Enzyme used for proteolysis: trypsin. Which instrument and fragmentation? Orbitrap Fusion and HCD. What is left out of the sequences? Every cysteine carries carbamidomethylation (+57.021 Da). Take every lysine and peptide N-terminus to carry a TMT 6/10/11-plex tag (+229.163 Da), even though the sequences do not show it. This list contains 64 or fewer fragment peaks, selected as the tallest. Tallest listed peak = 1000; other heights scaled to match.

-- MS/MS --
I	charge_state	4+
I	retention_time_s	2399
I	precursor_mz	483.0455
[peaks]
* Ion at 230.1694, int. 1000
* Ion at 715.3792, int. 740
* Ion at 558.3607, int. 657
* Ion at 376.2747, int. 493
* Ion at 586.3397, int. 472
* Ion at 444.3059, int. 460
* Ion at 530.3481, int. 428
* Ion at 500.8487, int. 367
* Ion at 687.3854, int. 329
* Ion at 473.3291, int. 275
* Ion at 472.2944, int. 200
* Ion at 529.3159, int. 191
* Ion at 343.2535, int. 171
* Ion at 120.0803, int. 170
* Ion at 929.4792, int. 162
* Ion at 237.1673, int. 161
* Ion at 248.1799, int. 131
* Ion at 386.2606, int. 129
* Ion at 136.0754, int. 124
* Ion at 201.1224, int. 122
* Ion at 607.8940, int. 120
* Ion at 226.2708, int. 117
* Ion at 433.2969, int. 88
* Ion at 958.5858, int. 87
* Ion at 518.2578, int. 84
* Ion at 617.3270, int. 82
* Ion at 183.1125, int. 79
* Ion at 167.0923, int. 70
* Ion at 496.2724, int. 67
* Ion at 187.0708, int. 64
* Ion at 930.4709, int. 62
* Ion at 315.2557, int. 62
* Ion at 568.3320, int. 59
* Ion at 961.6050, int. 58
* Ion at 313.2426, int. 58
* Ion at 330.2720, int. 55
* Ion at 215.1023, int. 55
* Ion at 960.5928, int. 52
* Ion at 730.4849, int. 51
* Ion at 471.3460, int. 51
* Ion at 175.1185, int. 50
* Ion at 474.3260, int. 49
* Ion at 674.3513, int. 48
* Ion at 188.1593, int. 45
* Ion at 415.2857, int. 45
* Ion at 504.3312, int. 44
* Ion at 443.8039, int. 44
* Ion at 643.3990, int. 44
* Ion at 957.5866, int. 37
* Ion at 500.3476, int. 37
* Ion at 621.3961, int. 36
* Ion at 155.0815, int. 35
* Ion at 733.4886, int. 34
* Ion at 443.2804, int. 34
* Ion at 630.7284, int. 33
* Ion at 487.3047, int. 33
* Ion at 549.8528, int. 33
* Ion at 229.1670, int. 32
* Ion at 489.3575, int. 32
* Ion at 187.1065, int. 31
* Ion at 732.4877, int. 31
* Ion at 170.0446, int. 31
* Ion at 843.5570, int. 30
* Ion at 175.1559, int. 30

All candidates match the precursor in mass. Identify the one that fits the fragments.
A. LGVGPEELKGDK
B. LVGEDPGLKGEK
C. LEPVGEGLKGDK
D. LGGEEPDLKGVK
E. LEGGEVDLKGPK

E. b and y ions that find a matching peak: 2 for A, 2 for B, 3 for C, 5 for D and 14 for E.

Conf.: 99%
Labelled peaks: [(155.0815, "internal GP"), (187.0708, "internal EG"), (187.1065, "internal VD-CO"), (215.1023, "internal VD"), (230.1694, "tag ion"), (237.1673, "y2++"), (315.2557, "a1+"), (343.2535, "b1+"), (376.2747, "y1+"), (415.2857, "internal KG"), (444.3059, "y4++"), (471.3460, "internal LK"), (472.2944, "b2+"), (473.3291, "y2+"), (500.8487, "y5++"), (529.3159, "b3+"), (530.3481, "y3+"), (549.8528, "y6-NH3++"), (558.3607, "y6++"), (568.3320, "b4-H2O+"), (586.3397, "b4+"), (607.8940, "y7++"), (643.3990, "internal DLKG"), (687.3854, "a5+"), (715.3792, "b5+"), (929.4792, "b7+")]